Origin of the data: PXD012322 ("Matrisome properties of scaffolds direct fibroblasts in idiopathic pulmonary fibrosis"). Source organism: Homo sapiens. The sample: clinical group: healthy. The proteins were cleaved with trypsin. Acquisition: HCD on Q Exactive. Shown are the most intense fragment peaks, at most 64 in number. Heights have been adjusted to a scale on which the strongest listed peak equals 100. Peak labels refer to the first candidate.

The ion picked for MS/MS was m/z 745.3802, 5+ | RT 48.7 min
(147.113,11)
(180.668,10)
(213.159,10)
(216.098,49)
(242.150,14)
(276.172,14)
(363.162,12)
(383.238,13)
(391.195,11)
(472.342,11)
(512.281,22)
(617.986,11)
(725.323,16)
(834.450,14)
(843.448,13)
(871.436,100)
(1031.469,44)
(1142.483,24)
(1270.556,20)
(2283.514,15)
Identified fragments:
147.113: y1 +K
383.238: y3 +HV
512.281: y4 +E
871.436: y7 +PFD
1031.469: y8 +C(cam)
276.172: b2 +FK
391.195: b3 +D
1142.483: y9-17
1270.556: y10-17
213.159: int LV
216.098: int SQ
242.150: int LQ
725.323: int PFDEHV
Candidates: {"FKDLGEEHFKGLVLIAFSQYLQQC(cam)PFDEHVK": "60%"}
Precursor neutral mass: 3721.865 Da